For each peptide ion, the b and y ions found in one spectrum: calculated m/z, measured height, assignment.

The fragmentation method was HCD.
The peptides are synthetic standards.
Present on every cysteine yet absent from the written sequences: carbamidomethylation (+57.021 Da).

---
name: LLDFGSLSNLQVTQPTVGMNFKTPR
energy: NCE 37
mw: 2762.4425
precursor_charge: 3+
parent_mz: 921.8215
mz_array: [175.119,227.175,272.172,342.202,373.219,447.237,475.747,501.314,525.282,546.292,575.805,624.332,633.324,648.383,738.885,746.408,762.426,833.440,852.448,893.466,947.483,950.488,1049.556,1060.567,1150.604,1247.656,1375.715,1476.763,1575.831,1703.890]
intensity_array: [6.9,23.1,21.5,31.8,9.6,1.3,2.1,8.1,4.7,1.2,2.4,9.9,3.5,8.6,1.2,2.9,8.9,1.2,1.7,5.4,3.9,38.5,13.5,2.7,9.0,100.0,11.4,28.8,11.0,5.5]
assignment: ["y1","b2","y2","b3","y3","y7(2+)","y8(2+)","y4","y9(2+)","b5","y10(2+)","y11(2+)","b6","y5","y13(2+)","b7","y6","b8","y15(2+)","y7","b9","y8","y9","b10","y10","y11","y12","y13","y14","y15"]

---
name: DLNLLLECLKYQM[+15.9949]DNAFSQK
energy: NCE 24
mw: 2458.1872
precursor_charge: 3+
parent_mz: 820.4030
mz_array: [147.113,229.118,343.161,362.203,456.245,509.272,542.740,569.329,580.309,624.272,682.413,688.319,694.352,744.861,809.379,811.456,824.877,889.398,945.940,956.414,971.487,1002.482,1059.024,1116.045,1247.536]
intensity_array: [3.1,17.3,53.1,7.1,43.1,2.3,1.9,23.0,1.8,3.0,7.7,10.0,5.1,5.6,5.1,2.8,20.9,50.4,100.0,6.8,5.8,76.4,22.1,18.9,6.0]
assignment: ["y1","b2","b3","y3","b4","y4","y9(2+)","b5","y5","y10(2+)","b6","y11(2+)","y6","y12(2+)","y7","b7","y13(2+)","y14(2+)","y15(2+)","y8","b8","y16(2+)","y17(2+)","y18(2+)","y10"]

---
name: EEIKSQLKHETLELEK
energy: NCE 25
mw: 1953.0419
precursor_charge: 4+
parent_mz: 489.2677
mz_array: [147.113,195.123,250.639,259.092,276.155,316.187,366.711,372.177,389.239,431.232,441.902,479.596,485.600,499.761,500.271,518.282,528.298,547.304,563.809,565.993,603.319,609.007,611.825,620.351,631.366,662.349,684.380,718.891,727.896,732.414,783.412,791.944,839.954,861.456,998.515]
intensity_array: [30.0,2.2,1.7,9.2,12.8,15.8,8.0,2.7,49.9,2.8,2.9,3.7,17.4,11.4,23.9,94.3,57.0,3.4,7.3,100.0,28.3,21.0,4.5,13.9,55.3,5.5,1.3,6.2,17.0,15.9,5.1,4.6,2.4,3.8,2.3]
assignment: ["y1","y3(2+)","b4(2+)","b2","y2","y5(2+)","y6(2+)","b3","y3","y7(2+)","b11(3+)","b12(3+)","y12(3+)","y8(2+)","b4","y4","y13(3+)","b9(2+)","y9(2+)","y14(3+)","b15(3+)","y15(3+)","b10(2+)","y10(2+)","y5","b11(2+)","y11(2+)","b12(2+)","y12(2+)","y6","b13(2+)","y13(2+)","b14(2+)","y7","y8"]

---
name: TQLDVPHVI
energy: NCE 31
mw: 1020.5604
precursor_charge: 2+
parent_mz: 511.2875
mz_array: [132.102,230.114,231.170,343.198,368.229,396.206,465.282,564.350,679.377,792.461]
intensity_array: [12.0,100.0,4.4,4.3,14.5,6.7,94.0,21.0,25.4,49.0]
assignment: ["y1","b2","y2","b3","y3","b7(2+)","y4","y5","y6","y7"]

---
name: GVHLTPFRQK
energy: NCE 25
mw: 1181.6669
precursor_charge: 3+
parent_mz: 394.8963
mz_array: [147.113,157.097,216.140,254.648,275.171,294.156,303.174,338.200,376.708,388.724,407.240,431.272,445.266,454.759,508.288,513.796,518.788,578.341,605.341,675.394,776.441,889.525]
intensity_array: [8.3,13.0,0.9,3.7,1.6,35.1,9.1,62.2,4.0,26.1,9.9,9.1,30.1,4.4,15.3,100.0,8.1,10.2,2.6,31.2,17.2,4.1]
assignment: ["y1","b2","y3(2+)","b5(2+)","y2","b3","b6(2+)","y5(2+)","b7(2+)","y6(2+)","b4","y3","y7(2+)","b8(2+)","b5","y8(2+)","b9(2+)","y4","b6","y5","y6","y7"]

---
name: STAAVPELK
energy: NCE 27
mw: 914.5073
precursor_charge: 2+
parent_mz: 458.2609
mz_array: [147.113,189.087,243.650,260.124,260.197,293.184,328.703,331.161,364.221,389.239,414.745,430.230,486.292,527.282,585.361,656.398,727.435,828.483]
intensity_array: [4.4,52.3,0.7,14.1,22.9,2.9,0.2,17.2,2.3,1.8,2.8,2.8,100.0,0.1,25.2,41.0,82.0,1.3]
assignment: ["y1","b2","y4(2+)","b3","y2","y5(2+)","y6(2+)","b4","y7(2+)","y3","y8(2+)","b5","y4","b6","y5","y6","y7","y8"]

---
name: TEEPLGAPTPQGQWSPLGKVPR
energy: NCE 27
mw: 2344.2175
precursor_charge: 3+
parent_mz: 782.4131
mz_array: [175.119,231.098,272.172,360.140,383.750,457.193,570.277,698.336,725.402,766.493,824.452,853.525,859.970,888.481,945.023,993.550,1039.605,1058.071,1449.796]
intensity_array: [3.3,28.6,5.2,15.1,3.5,4.6,4.8,13.0,34.2,8.1,100.0,3.3,11.9,37.4,8.5,49.5,5.1,3.3,3.0]
assignment: ["y1","b2","y2","b3","y7(2+)","b4","b5","b7","y13(2+)","y7","y15(2+)","y8","y16(2+)","y17(2+)","y18(2+)","y19(2+)","y9","y20(2+)","y13"]